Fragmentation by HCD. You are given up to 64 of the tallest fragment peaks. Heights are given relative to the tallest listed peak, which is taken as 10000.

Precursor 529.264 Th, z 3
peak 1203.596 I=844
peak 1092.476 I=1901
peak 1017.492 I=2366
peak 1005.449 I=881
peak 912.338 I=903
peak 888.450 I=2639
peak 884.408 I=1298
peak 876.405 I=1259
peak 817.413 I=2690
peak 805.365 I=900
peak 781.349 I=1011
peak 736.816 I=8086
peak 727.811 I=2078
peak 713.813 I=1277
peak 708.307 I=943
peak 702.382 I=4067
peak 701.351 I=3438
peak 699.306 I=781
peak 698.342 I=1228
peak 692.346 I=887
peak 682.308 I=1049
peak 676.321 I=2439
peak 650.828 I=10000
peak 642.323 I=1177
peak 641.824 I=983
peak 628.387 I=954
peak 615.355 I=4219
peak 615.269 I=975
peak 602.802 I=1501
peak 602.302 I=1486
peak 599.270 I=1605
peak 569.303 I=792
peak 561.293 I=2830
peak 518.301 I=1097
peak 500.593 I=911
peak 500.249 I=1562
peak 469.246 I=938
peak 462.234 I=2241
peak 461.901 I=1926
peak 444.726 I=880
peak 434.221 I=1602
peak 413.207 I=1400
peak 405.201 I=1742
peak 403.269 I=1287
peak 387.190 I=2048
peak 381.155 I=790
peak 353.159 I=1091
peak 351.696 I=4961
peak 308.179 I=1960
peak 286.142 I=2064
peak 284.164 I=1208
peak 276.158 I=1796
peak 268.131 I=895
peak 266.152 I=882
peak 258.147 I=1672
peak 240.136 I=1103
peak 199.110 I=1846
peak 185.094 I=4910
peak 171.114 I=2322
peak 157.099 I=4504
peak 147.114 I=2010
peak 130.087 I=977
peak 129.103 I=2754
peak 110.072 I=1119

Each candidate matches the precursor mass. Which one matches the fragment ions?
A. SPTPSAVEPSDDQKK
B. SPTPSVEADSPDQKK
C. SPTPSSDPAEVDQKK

B, sequence SPTPSVEADSPDQKK.

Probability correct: 99%
Assignments: y(12)++ = 650.828 | y(6)++ = 351.696 | b(2) = 185.094 | a(2) = 157.099 | y(5) = 615.355 | y(6) = 702.382 | y(13)++ = 701.351 | y(1)-H2O = 129.103 | y(7) = 817.413 | y(8) = 888.450 | y(9) = 1017.492 | internal PT-CO = 171.114 | b(3) = 286.142 | internal SVEA = 387.190 | y(1) = 147.114 | y(5)++ = 308.179 | internal PT = 199.110 | a(3) = 258.147 | internal PSVEAD = 599.270 | y(12)+++ = 434.221 | y(9)-H2O++ = 500.249 | y(11)++ M+1 = 602.802 | y(11)++ = 602.302 | internal PSVE = 413.207 | b(9) = 884.408 | y(3) = 403.269 | b(7) = 698.342 | internal PSV = 284.164 | y(12)-H2O++ M+1 = 642.323 | y(4) = 518.301 | y(12)-H2O++ = 641.824 | y(1)-NH3 = 130.087 | internal PDQK = 469.246 | b(3)-H2O = 268.131 | y(13)-H2O++ = 692.346 | internal PSV-H2O = 266.152 | y(8)++ = 444.726 | y(11) = 1203.596 | b(6) = 569.303